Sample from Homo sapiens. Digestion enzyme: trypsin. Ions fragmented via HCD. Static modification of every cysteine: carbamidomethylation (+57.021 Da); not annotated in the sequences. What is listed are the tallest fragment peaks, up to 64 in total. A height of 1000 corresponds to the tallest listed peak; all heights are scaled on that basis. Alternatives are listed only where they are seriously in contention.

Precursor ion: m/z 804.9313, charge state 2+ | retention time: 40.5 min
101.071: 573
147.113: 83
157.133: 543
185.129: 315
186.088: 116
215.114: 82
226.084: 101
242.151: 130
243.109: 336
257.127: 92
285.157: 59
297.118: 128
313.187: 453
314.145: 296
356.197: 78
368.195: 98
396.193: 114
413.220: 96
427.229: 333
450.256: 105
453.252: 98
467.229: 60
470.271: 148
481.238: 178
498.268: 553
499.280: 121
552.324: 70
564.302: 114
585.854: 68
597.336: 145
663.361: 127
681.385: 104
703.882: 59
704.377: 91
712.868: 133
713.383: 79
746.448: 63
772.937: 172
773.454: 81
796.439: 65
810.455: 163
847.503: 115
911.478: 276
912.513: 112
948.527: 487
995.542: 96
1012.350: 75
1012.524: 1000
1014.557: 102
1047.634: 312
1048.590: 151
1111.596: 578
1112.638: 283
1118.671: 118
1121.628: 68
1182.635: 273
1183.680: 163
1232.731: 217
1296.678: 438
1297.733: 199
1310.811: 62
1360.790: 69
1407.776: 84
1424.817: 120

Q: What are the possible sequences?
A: ALQNAVTTFVNRM(ox)K - 99%

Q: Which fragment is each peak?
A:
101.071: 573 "immonium Q"
147.113: 83 "y1"
157.133: 543 "a2"
185.129: 315 "b2"
186.088: 116 "int. NA"
215.114: 82 "int. QN-CO"
226.084: 101 "unassigned"
242.151: 130 "int. LQ"
243.109: 336 "int. QN"
257.127: 92 "unassigned"
285.157: 59 "int. NAV"
297.118: 128 "unassigned"
313.187: 453 "b3"
314.145: 296 "int. QNA"
356.197: 78 "unassigned"
368.195: 98 "unassigned"
396.193: 114 "unassigned"
413.220: 96 "unassigned"
427.229: 333 "b4"
450.256: 105 "y3"
453.252: 98 "unassigned"
467.229: 60 "unassigned"
470.271: 148 "a5"
481.238: 178 "b5-NH3"
498.268: 553 "b5"
499.280: 121 "unassigned"
552.324: 70 "unassigned"
564.302: 114 "unassigned"
585.854: 68 "unassigned"
597.336: 145 "b6"
663.361: 127 "y5"
681.385: 104 "unassigned"
703.882: 59 "unassigned"
704.377: 91 "unassigned"
712.868: 133 "y12(2+)"
713.383: 79 "unassigned"
746.448: 63 "unassigned"
772.937: 172 "p-CH4SO(2+)"
773.454: 81 "unassigned"
796.439: 65 "unassigned"
810.455: 163 "unassigned"
847.503: 115 "unassigned"
911.478: 276 "y7"
912.513: 112 "unassigned"
948.527: 487 "y8-CH4SO"
995.542: 96 "unassigned"
1012.350: 75 "unassigned"
1012.524: 1000 "y8"
1014.557: 102 "unassigned"
1047.634: 312 "unassigned"
1048.590: 151 "unassigned"
1111.596: 578 "y9"
1112.638: 283 "unassigned"
1118.671: 118 "unassigned"
1121.628: 68 "unassigned"
1182.635: 273 "y10"
1183.680: 163 "unassigned"
1232.731: 217 "unassigned"
1296.678: 438 "y11"
1297.733: 199 "unassigned"
1310.811: 62 "unassigned"
1360.790: 69 "unassigned"
1407.776: 84 "unassigned"
1424.817: 120 "unassigned"

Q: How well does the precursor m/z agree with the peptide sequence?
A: We calculate m/z 804.9300, so the error is +1.7 ppm.

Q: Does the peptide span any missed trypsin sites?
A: The chain stayed uncut after R12, which makes 1.